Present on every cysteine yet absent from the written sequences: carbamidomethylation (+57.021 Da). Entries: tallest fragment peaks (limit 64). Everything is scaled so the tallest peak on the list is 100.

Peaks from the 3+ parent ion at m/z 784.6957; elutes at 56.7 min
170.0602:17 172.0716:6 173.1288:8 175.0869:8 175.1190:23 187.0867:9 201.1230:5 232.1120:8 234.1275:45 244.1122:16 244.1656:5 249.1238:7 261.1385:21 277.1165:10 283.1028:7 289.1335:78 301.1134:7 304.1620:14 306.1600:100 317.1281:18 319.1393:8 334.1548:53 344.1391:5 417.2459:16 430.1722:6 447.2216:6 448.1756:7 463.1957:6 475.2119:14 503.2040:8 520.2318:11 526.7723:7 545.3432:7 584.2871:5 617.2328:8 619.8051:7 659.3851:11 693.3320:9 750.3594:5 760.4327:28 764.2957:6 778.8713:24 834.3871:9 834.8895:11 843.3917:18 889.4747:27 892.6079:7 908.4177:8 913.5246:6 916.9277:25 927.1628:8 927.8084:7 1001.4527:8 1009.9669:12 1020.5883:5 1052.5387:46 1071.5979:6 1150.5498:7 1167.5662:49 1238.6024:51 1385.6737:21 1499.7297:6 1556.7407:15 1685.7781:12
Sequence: WFWFEGNFADYETNKIER 99%
PTMs: none | Elemental formula: C112H146N26O31 | Calculated monoisotopic mass: 2351.0647 Da | Matched intensity: 65% | Cleavages seen: 16 of 17 | Protein: Energy-dependent translational throttle protein EttA (ettA, Q0RPN7) | Position in protein: 524-541 | Stretches of unproven order: W1-F2
Marked peaks:
175.12 → y1
304.16 → y2
417.25 → y3
545.34 → y4
659.39 → y5
760.43 → y6
889.47 → y7
1052.54 → y8
526.77 → y8(2+)
1167.57 → y9
584.29 → y9(2+)
1238.60 → y10
619.81 → y10(2+)
1385.67 → y11
750.36 → y12(2+)
1556.74 → y13
778.87 → y13(2+)
1685.78 → y14
843.39 → y14(2+)
916.93 → y15(2+)
1009.97 → y16(2+)
334.15 → b2
520.23 → b3
834.39 → y14-H2O(2+)
908.42 → y15-NH3(2+)
1001.45 → y16-NH3(2+)
306.16 → a2
172.07 → int. GN
249.12 → int. FE-CO
277.12 → int. FE
283.10 → int. EGN-H2O
301.11 → int. EGN
319.14 → int. GNF
463.20 → int. WFE
834.89 → y14-H2O(2+) isotope

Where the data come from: Sample species: Frankia alni ACN14a. Sample conditions: strain: ACN14a. Proteolysis: trypsin. What were the spectra measured on? Q Exactive.